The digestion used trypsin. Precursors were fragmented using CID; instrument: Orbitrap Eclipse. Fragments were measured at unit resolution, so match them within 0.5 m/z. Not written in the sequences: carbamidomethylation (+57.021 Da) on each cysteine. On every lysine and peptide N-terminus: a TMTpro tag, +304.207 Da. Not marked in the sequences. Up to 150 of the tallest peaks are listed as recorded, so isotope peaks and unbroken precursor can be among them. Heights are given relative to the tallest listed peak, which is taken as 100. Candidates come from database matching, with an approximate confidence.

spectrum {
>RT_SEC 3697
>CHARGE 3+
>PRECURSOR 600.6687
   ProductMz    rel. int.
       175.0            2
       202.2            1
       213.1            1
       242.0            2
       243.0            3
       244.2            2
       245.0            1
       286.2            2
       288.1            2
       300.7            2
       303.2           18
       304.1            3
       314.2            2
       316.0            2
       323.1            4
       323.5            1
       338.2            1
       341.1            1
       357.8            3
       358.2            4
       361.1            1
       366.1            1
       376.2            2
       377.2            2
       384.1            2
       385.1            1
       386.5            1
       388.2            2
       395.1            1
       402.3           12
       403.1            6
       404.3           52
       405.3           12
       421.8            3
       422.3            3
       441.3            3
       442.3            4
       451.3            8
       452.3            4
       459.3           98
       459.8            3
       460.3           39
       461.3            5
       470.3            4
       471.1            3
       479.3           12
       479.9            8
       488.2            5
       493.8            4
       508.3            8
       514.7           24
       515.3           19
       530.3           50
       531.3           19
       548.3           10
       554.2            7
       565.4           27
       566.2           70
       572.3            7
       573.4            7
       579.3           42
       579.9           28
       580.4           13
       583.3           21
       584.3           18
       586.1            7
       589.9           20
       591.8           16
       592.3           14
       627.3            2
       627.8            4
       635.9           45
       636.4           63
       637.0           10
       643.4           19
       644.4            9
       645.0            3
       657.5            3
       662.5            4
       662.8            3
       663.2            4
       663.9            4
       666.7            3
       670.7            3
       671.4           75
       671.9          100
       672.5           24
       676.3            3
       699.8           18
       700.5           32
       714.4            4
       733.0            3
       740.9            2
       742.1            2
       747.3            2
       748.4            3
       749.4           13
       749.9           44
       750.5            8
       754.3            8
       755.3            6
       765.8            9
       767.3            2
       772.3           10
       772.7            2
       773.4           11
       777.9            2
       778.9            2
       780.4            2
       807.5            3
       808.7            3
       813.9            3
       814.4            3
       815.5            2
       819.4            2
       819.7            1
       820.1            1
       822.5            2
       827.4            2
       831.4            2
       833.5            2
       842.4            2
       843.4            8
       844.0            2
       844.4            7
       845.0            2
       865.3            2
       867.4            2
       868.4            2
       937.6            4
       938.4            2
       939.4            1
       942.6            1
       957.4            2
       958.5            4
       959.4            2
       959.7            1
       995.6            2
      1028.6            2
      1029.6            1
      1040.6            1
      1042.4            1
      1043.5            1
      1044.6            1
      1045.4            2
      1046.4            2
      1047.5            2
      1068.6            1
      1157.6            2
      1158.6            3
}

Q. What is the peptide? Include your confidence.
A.
1. VPVGGQDAELAGVQR | very strong

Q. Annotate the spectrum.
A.
- y2, 303.2
- y3, 402.3
- b1, 404.3
- b1+i, 405.3
- y4-H2O, 441.3
- y4, 459.3
- b7^2, 479.3
- b8^2, 514.7
- y5, 530.3
- y5+i, 531.3
- b9^2, 579.3
- y12-H2O^2, 591.8
- b10^2, 635.9
- y6, 643.4
- y6+i, 644.4
- b4, 657.5
- b11^2, 671.4
- b12^2, 699.8
- b5, 714.4
- b13^2, 749.9
- y7, 772.3
- y8, 843.4
- y9, 958.5
- y9+i, 959.4
- b9, 1157.6

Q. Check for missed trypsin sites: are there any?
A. None were missed.

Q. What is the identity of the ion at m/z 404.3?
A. m/z: 404.3 | Ion: b1 | Description: the first residue (V), charge 1+